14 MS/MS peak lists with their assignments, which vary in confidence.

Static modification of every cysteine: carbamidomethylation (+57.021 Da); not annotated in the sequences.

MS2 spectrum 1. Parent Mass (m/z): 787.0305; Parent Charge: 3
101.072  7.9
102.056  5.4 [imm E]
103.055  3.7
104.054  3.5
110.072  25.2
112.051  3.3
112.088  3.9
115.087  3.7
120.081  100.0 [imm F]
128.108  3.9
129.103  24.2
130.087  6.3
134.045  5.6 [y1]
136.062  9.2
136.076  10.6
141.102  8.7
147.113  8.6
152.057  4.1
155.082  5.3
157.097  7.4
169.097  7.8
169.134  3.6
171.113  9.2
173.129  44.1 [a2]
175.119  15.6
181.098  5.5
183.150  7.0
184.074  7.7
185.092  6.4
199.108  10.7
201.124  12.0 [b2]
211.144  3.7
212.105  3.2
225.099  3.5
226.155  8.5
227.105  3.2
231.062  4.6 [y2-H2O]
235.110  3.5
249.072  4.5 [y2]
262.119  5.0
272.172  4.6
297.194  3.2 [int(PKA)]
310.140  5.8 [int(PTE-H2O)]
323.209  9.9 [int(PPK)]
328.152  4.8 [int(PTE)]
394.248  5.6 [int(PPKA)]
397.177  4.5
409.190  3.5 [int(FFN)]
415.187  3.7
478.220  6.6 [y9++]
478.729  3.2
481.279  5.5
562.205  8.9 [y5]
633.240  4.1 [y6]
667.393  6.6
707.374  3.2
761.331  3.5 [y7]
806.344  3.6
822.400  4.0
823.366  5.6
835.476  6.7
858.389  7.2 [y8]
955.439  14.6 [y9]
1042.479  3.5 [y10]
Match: TVPTESFFNFFSPPKAPTDDD
How sure: fairly confident, 90%
Lower-ranked matches: none found
Bond coverage: 9 of 20
Source protein: Nucleosome assembly protein (naf-1, F5HGC3)

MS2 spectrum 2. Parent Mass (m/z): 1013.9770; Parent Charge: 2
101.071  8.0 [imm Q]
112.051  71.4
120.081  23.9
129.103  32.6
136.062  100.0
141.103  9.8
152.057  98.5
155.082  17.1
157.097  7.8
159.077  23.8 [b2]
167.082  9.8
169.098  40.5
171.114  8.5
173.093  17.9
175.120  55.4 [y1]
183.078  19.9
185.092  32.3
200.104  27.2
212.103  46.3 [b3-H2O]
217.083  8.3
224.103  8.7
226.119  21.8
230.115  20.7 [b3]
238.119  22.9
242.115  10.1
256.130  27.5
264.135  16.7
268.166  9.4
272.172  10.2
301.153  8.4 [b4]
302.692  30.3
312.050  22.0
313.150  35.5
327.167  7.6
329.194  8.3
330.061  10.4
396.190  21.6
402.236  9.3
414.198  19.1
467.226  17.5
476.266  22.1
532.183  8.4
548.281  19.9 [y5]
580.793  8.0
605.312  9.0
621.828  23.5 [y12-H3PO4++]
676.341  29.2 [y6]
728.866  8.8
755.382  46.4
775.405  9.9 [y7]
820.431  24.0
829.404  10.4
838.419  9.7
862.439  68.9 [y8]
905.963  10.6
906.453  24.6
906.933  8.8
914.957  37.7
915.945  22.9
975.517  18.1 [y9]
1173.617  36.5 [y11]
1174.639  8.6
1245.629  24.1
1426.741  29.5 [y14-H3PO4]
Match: ASAATTPSS(+79.97)PTISVQASTNR
How sure: leaning, 80%
Lower-ranked matches: ASAATT(+79.97)PSSPTISVQASTNR [doubtful, 10%]; ASAAT(+79.97)TPSSPTISVQASTNR [doubtful, 5%]
The doubt is over which residue is modified.
Source protein: 6-phosphofructo-2-kinase (NCU01728, V5INJ7)

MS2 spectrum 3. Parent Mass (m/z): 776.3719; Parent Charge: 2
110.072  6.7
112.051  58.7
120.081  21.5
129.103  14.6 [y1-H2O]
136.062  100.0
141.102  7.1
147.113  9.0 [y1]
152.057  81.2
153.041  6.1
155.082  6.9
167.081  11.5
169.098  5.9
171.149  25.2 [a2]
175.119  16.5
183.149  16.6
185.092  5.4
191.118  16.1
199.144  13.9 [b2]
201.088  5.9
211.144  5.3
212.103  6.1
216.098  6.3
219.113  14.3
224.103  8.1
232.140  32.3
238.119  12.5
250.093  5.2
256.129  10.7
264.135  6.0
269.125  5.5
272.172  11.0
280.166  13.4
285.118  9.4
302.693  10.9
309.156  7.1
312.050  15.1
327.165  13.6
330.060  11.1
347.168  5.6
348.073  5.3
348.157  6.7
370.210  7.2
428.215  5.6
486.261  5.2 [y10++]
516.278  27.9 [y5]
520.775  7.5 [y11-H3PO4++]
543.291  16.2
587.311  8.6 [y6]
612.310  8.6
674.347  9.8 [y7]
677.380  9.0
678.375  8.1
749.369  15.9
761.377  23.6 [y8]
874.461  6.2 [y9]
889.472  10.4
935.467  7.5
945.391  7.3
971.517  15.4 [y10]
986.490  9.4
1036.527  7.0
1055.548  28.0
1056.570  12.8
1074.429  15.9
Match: VVTNS(+79.97)PLSSAPNSAK
How sure: confident, 98%
Lower-ranked matches: none found
Bond coverage: 8 of 14
Source protein: Uncharacterized protein (NCU07192, Q1K5V2)

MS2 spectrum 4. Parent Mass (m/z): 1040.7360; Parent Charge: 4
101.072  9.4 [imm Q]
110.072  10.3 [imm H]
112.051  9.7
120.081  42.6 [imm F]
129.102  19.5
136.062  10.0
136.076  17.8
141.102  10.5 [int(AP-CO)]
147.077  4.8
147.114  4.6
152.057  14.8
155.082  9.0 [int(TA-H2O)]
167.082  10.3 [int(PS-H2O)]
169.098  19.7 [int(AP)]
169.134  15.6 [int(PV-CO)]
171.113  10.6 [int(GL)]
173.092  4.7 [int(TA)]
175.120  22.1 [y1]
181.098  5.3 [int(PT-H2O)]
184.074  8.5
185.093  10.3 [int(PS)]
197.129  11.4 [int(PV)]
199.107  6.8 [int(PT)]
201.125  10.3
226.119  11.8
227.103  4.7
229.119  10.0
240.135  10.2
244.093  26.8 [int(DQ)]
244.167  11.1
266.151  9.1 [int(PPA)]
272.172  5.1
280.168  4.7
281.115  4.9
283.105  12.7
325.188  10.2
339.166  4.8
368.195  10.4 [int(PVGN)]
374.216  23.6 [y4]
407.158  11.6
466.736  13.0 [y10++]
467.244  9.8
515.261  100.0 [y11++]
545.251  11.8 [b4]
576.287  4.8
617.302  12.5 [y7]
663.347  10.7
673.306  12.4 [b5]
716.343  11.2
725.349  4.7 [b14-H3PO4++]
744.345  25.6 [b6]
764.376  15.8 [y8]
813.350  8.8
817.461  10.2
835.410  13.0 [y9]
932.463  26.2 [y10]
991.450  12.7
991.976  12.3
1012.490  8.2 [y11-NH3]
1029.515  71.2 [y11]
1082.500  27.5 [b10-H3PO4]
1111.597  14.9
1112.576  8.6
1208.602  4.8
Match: SRWDQAPSAT(+79.97)PVGNVGLAT(+79.97)PMHPTQTAVVPPAFGADAAGR selected as M+1
How sure: tentative, 45%
Lower-ranked matches: SRWDQAPS(+79.97)ATPVGNVGLAT(+79.97)PMHPTQTAVVPPAFGADAAGR selected as M+1 [doubtful, 15%]; SRWDQAPSAT(+79.97)PVGNVGLATPMHPTQT(+79.97)AVVPPAFGADAAGR selected as M+1 [doubtful, 10%]; SRWDQAPSAT(+79.97)PVGNVGLATPMHPT(+79.97)QTAVVPPAFGADAAGR selected as M+1 [doubtful, 5%]
The doubt is over which residue is modified.

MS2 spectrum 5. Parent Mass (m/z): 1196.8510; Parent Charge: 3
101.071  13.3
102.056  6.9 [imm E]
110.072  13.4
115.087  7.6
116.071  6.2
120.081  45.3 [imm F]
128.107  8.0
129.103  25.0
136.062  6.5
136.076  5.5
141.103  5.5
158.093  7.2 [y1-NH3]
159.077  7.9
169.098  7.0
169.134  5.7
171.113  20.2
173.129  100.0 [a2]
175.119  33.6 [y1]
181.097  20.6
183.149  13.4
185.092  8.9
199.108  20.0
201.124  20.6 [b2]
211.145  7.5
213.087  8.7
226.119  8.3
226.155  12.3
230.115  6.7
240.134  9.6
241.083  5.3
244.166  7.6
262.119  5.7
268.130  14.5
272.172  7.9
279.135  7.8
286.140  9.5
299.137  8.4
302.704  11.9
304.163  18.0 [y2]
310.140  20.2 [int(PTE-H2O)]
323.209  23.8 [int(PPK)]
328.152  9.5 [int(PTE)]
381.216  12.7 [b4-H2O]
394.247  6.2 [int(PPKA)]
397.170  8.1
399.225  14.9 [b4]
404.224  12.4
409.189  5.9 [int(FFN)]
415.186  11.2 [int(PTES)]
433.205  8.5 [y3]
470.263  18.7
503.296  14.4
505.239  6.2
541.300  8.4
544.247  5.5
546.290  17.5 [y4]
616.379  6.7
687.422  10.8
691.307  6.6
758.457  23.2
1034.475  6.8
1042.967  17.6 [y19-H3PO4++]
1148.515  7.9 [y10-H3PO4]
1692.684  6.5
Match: TVPTESFFNFFSPPKAPTDDDES(+79.97)TTSDIEER selected as M+2
How sure: doubtful, 30%
Lower-ranked matches: TVPTESFFNFFSPPKAPTDDDEST(+79.97)TSDIEER selected as M+2 [doubtful, 25%]; TVPTESFFNFFSPPKAPTDDDESTTS(+79.97)DIEER selected as M+2 [doubtful, 15%]; TVPTESFFNFFSPPKAPTDDDESTT(+79.97)SDIEER selected as M+2 [doubtful, 15%]
The doubt is over which residue is modified.
Source protein: Nucleosome assembly protein (naf-1, F5HGC3)

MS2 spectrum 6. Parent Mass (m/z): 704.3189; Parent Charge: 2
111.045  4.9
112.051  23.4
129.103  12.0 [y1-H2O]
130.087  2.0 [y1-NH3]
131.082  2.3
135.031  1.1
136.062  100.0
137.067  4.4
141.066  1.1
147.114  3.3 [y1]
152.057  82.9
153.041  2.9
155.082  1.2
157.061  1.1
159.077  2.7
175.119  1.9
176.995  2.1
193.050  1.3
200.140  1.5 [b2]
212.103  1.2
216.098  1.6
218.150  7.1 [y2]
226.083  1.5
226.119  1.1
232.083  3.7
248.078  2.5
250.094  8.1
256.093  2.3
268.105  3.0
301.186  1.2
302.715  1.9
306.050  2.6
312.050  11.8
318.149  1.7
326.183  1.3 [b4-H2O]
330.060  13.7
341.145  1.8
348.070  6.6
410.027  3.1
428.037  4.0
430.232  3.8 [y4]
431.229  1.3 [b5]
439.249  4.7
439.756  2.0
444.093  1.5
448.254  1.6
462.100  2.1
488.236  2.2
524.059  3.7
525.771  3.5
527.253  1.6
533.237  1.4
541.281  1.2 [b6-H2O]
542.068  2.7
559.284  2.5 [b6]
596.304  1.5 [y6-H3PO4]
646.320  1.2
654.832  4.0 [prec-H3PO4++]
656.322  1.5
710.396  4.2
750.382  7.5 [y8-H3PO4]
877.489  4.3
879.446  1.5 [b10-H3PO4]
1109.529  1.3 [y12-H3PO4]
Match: KAGSSQPGPS(+79.97)PDAK selected as M+1
How sure: fairly confident, 90%
Lower-ranked matches: none found
Bond coverage: 6 of 13

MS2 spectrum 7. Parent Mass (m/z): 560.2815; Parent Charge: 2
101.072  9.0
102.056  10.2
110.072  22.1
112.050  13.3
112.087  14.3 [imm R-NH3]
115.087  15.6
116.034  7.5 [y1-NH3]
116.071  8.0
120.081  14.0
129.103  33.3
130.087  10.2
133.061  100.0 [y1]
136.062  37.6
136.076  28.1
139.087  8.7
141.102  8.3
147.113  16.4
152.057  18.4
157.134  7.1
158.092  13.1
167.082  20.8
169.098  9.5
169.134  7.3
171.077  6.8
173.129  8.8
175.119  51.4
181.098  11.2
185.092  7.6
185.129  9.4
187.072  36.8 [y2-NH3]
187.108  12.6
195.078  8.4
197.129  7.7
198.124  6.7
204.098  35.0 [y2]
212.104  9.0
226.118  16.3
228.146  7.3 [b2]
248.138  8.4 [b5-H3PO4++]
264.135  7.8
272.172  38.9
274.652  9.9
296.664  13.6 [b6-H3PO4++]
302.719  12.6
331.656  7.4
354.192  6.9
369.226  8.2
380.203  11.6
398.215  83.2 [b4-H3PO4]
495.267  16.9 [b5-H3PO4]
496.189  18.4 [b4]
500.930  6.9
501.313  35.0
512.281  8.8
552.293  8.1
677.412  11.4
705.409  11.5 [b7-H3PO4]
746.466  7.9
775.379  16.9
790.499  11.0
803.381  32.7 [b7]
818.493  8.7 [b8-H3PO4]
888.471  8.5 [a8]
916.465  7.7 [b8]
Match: ARTS(+79.97)PPLLAN
How sure: fairly confident, 85%
Lower-ranked matches: ART(+79.97)SPPLLAN [doubtful, 15%]
The doubt is over which residue is modified.
Bond coverage: 5 of 9
Source protein: Pseudouridine synthase TruD/Pus7 (NCU06428, Q7RYY7)

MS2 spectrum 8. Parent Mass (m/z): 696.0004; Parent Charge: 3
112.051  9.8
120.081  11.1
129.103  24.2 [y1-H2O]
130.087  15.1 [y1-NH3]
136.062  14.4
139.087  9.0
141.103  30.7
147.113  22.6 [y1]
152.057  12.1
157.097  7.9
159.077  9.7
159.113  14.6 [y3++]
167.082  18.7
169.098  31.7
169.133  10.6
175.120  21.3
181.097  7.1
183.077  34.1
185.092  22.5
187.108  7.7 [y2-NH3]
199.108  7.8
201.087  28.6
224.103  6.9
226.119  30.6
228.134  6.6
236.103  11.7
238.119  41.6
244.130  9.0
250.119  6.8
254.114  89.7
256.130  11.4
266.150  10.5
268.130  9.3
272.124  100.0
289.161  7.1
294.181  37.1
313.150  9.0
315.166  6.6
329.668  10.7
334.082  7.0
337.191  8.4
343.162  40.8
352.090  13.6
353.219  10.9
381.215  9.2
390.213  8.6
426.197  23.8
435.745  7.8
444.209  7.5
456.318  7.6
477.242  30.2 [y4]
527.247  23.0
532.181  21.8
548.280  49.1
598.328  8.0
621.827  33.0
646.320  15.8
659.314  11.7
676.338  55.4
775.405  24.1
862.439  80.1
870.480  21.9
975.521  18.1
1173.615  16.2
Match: AVQDPGLKDY(+79.97)RLGDCIGK selected as M+1
How sure: tentative, 40%
Lower-ranked matches: none found

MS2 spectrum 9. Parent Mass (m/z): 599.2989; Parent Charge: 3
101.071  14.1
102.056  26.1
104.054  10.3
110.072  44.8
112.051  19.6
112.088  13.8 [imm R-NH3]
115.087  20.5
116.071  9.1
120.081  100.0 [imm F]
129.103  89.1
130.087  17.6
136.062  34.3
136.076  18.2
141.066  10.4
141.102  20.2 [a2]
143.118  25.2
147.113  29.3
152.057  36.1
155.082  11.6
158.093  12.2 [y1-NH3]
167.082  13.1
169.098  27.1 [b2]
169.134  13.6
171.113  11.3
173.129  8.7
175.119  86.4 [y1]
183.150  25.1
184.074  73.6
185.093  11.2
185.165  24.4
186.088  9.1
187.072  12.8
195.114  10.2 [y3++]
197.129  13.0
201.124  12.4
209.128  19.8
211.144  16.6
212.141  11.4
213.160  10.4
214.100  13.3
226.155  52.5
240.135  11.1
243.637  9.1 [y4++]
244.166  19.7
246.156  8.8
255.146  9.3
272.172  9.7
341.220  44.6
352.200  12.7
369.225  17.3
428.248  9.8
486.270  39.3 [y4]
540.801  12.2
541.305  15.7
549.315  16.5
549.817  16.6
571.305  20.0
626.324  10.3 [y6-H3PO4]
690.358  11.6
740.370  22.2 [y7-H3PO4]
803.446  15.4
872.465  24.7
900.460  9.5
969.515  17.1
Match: APLSNLTFINS(+79.97)APVDR selected as M+1
How sure: leaning, 70%
Lower-ranked matches: none found

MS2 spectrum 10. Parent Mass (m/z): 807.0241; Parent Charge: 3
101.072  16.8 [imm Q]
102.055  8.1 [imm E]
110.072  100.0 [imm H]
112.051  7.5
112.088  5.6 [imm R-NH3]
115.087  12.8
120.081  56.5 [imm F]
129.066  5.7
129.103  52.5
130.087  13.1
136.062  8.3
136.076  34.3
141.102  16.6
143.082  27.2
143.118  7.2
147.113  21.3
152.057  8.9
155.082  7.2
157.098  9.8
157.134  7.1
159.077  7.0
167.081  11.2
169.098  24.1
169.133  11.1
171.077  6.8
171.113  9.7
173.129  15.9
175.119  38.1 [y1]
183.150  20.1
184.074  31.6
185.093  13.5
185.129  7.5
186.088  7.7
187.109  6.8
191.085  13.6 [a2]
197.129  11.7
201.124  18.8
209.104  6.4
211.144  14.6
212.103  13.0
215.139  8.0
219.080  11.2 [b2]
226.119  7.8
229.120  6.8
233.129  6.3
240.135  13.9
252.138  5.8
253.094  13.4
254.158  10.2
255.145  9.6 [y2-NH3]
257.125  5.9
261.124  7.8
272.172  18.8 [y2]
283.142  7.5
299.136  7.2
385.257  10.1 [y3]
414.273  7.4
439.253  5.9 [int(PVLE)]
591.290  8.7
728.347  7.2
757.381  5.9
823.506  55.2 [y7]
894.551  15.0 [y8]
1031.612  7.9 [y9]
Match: SMHDFM(+15.99)S(+79.97)PTEQHAPVLEIPR selected as M+1
How sure: tentative, 50%
Lower-ranked matches: SMHDFM(+15.99)SPT(+79.97)EQHAPVLEIPR selected as M+1 [doubtful, 10%]; S(+79.97)MHDFM(+15.99)SPTEQHAPVLEIPR selected as M+1 [doubtful, 10%]
The doubt is over which residue is modified.

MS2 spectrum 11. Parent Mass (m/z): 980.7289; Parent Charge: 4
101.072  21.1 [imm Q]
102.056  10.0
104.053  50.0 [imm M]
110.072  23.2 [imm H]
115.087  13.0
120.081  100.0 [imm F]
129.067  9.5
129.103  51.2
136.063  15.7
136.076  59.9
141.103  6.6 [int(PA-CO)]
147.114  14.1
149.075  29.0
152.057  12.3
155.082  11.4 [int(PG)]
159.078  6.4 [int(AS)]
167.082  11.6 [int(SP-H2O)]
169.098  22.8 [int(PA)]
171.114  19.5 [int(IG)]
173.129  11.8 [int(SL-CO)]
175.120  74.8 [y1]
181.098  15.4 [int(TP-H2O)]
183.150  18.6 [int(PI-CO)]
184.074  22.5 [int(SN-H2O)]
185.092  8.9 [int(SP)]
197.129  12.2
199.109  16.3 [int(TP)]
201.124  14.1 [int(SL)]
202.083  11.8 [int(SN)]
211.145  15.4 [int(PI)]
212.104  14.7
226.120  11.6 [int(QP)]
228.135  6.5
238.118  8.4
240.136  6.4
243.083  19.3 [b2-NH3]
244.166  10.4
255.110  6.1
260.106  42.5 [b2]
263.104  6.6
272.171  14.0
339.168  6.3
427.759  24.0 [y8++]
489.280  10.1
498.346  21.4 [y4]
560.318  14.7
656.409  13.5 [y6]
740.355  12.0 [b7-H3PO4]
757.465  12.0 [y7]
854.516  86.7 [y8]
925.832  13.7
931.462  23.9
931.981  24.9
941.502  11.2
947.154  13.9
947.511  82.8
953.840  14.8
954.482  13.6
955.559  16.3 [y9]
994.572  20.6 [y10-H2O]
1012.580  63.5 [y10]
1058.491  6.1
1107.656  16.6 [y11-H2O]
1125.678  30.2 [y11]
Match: MQPASRS(+79.97)PAMSSLTPAHSPGSFSNSTVIGTPTSAPILR selected as M+1
How sure: tentative, 50%
Lower-ranked matches: MQPAS(+79.97)RSPAMSSLTPAHSPGSFSNSTVIGTPTSAPILR selected as M+1 [doubtful, 10%]; MQPASRSPAMS(+79.97)SLTPAHSPGSFSNSTVIGTPTSAPILR selected as M+1 [doubtful, 5%]; MQPASRSPAMSSLT(+79.97)PAHSPGSFSNSTVIGTPTSAPILR selected as M+1 [doubtful, 5%]
The doubt is over which residue is modified.

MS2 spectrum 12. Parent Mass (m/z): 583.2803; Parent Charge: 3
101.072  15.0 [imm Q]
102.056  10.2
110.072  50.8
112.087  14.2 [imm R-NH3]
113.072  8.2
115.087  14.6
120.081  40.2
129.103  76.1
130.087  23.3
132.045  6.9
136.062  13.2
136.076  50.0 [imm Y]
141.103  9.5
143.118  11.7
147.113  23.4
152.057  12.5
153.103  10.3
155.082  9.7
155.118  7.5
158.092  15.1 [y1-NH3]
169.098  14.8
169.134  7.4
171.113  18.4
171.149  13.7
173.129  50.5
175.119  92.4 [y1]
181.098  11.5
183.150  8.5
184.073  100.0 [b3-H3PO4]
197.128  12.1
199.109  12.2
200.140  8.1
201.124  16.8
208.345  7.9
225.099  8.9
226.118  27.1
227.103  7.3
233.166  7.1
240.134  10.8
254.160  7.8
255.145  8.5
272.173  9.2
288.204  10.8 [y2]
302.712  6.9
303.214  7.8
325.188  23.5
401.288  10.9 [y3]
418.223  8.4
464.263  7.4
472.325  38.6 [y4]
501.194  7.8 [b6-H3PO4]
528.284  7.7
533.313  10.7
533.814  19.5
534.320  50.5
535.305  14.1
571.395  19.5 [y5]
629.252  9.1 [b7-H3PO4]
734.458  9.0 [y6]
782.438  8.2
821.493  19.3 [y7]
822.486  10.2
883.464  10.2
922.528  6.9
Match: S(+79.97)GGTTDQPTSYVALLR selected as M+2
How sure: tentative, 60%
Lower-ranked matches: SGGTT(+79.97)DQPTSYVALLR selected as M+2 [doubtful, 15%]; SGGT(+79.97)TDQPTSYVALLR selected as M+2 [doubtful, 15%]
The doubt is over which residue is modified.
Source protein: Uncharacterized protein (NCU04199, Q1K7D5)

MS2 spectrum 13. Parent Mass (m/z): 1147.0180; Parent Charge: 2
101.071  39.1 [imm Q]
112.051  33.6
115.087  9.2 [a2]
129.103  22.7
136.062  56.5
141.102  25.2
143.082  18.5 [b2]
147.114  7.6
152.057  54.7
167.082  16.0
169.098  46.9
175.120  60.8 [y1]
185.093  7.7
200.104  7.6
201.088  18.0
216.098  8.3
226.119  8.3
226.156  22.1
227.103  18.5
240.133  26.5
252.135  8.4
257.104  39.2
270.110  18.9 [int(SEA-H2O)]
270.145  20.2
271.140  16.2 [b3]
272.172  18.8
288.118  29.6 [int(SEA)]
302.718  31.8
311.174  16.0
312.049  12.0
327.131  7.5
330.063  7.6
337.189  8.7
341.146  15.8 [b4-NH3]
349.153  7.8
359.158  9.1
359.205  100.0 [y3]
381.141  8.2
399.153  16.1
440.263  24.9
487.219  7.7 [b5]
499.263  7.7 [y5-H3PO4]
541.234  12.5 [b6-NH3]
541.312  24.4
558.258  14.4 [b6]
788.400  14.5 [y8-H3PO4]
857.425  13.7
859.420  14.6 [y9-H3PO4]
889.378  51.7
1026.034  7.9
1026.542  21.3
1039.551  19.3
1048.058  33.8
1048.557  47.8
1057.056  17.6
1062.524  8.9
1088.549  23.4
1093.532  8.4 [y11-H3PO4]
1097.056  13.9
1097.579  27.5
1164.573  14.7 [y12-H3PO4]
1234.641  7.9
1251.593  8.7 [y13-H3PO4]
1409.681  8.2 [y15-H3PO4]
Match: AAQSEALNSASASFASTTGT(+79.97)PSR selected as M+1
How sure: tentative, 45%
Lower-ranked matches: none found

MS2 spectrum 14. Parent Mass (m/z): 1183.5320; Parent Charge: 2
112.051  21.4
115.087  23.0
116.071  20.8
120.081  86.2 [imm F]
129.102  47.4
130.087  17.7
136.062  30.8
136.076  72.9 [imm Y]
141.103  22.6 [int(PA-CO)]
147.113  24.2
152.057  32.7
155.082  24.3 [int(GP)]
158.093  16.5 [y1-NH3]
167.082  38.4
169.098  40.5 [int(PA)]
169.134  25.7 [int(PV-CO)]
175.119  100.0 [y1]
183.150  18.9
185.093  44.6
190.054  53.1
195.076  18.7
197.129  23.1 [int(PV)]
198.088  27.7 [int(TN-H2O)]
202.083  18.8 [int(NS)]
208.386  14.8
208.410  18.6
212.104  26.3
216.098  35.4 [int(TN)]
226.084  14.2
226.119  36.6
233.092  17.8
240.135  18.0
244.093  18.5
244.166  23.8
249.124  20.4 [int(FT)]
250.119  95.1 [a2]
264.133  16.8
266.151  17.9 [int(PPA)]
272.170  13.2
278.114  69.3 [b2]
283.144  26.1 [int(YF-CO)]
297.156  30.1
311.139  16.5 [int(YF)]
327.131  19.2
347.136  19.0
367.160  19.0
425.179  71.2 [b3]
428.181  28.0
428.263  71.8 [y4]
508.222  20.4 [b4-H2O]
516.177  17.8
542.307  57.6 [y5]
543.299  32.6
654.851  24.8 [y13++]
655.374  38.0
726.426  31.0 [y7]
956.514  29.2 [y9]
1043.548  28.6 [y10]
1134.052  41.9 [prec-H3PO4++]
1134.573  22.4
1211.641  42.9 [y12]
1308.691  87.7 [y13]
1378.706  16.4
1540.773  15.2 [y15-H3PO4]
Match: NYFTNSYS(+79.97)PPASTEAINGPVR selected as M+1
How sure: fairly confident, 85%
Lower-ranked matches: NYFTNS(+79.97)YSPPASTEAINGPVR selected as M+1 [doubtful, 10%]
The doubt is over which residue is modified.
Bond coverage: 10 of 20
Source protein: Actin-like ATPase domain-containing protein (NCU01499, Q1K5L1)

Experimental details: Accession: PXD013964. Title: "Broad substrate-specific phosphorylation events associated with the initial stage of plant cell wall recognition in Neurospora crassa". Source species: Neurospora crassa. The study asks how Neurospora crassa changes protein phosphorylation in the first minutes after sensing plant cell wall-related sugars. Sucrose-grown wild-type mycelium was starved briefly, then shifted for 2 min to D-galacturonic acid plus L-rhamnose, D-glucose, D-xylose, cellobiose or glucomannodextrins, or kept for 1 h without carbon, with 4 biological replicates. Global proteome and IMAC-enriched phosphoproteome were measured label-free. Cleaved with trypsin. These spectra were measured on Q Exactive.